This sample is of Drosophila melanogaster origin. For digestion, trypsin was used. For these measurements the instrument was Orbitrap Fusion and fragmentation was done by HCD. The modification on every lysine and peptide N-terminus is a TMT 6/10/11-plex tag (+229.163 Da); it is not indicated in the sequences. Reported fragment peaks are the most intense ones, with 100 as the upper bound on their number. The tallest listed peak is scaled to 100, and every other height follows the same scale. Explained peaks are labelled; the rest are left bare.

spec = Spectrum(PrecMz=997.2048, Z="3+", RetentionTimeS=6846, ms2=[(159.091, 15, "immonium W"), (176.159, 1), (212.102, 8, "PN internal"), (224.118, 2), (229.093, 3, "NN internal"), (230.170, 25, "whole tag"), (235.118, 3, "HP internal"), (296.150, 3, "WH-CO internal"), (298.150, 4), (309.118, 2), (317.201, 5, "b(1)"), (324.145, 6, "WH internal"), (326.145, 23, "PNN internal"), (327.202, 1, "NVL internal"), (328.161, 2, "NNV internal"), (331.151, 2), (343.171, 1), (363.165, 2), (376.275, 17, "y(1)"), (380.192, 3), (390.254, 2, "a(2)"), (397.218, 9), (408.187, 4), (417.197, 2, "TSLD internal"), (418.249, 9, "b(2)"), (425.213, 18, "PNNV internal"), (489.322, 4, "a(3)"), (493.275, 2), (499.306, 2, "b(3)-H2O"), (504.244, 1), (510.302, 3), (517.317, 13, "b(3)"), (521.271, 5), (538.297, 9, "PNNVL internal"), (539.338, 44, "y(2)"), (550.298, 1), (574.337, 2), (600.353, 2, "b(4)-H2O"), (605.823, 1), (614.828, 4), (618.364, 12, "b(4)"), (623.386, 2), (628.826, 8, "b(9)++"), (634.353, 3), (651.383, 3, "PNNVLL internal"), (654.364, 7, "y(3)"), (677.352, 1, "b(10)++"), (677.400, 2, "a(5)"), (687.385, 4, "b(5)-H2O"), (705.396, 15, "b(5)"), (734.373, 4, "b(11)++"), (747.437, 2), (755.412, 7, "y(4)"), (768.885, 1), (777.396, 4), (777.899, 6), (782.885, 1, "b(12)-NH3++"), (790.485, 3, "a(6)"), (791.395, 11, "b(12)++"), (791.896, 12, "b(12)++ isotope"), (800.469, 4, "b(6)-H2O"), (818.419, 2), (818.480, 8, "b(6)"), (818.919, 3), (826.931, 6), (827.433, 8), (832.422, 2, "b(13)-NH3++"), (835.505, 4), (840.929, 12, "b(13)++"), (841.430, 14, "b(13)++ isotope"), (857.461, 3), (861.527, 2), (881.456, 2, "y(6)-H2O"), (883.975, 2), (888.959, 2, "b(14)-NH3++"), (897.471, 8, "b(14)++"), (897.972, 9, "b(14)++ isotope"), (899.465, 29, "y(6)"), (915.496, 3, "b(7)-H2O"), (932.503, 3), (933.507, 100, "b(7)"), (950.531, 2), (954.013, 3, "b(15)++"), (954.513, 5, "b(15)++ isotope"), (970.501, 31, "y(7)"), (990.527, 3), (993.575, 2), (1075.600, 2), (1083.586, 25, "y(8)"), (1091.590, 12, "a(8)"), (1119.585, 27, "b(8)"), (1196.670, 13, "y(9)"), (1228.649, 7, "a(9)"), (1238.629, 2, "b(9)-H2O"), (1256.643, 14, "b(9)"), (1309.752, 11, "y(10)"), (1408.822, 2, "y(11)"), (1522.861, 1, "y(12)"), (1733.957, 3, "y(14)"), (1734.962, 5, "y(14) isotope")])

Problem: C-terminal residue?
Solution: K, lysine.

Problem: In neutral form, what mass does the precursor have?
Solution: 2988.593 Da [(m/z − 1.00728) × 3].

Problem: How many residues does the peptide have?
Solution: The peptide has 23 residues.

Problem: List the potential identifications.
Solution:
1. STVTSLDWHPNNVLLLAGSTDYK, probability 99%

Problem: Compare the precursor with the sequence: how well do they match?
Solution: Using the theoretical m/z of 997.2060, one obtains an error of -1.2 ppm.